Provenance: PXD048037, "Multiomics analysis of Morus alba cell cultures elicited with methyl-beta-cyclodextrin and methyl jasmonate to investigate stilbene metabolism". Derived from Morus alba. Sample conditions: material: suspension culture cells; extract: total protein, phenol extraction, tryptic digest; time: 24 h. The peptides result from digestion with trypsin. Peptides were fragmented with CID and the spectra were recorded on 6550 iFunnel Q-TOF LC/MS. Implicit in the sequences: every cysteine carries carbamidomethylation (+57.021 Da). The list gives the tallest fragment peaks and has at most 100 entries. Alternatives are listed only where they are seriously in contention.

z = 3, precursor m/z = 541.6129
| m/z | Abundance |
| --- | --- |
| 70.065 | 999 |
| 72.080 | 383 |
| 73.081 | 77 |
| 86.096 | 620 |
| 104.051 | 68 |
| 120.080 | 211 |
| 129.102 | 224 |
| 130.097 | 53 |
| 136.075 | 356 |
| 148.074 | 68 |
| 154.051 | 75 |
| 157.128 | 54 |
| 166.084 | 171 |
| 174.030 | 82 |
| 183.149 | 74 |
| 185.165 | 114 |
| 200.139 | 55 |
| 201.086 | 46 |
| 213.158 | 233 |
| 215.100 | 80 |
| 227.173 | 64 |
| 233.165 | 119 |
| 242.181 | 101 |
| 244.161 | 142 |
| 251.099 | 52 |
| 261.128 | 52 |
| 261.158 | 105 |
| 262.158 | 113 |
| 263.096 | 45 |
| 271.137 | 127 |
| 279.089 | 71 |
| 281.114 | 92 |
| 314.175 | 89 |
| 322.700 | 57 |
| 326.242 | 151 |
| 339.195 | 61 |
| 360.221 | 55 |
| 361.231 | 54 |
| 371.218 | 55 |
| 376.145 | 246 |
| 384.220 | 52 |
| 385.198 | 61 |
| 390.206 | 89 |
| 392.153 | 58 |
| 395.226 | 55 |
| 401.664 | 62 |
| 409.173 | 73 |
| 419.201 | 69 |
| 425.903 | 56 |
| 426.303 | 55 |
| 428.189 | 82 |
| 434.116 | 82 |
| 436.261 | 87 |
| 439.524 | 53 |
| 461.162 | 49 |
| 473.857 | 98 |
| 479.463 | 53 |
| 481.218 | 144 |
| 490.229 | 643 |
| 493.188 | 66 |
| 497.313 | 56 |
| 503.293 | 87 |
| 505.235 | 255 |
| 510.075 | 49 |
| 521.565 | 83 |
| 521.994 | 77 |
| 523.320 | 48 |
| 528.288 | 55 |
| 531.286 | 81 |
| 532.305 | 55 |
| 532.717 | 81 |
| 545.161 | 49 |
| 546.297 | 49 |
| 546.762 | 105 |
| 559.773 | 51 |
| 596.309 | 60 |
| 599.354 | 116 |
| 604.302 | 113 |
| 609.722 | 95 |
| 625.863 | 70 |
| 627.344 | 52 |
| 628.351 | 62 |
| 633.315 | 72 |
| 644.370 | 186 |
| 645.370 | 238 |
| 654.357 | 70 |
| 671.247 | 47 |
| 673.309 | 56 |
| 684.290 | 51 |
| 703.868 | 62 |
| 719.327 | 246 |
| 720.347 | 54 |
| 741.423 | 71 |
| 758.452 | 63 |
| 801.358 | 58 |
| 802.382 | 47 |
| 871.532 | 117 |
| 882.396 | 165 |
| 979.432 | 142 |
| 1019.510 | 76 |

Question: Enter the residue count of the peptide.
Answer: The peptide has 14 residues.

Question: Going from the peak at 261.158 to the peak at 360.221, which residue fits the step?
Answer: Peak-to-peak difference 99.063; matches valine (V), residue mass 99.068.

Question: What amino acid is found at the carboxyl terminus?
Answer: R, that is, arginine.

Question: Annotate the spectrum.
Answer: immonium P 70.065, immonium V 72.080, immonium L/I 86.096, immonium F 120.080, immonium Y 136.075, DV internal 215.100, a(2) 233.165, b(2) 261.158, VGN internal 271.137, b(3) 360.221, PYD internal 376.145, VGNL internal 384.220, y(3) 390.206, y(8)-H2O^2+ 481.218, y(8)^2+ 490.229, YDVD internal 493.188, a(5) 503.293, y(4) 505.235, b(5) 531.286, y(9)^2+ 546.762, y(5) 604.302, b(6)-NH3 627.344, b(6) 644.370, y(12)-NH3^2+ 673.309, y(6) 719.327, b(7) 741.423, y(7) 882.396, y(8) 979.432, b(9) 1019.510

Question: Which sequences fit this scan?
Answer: IFVGNLPYDVDSQR - secure, 99%

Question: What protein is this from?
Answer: 31 kDa ribonucleoprotein (L484_018949, W9RV57, Morus notabilis), residues 143 to 156.

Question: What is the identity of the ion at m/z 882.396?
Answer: Peak at m/z 882.396, assigned y(7): the last 7 residues (YDVDSQR), charge 1+.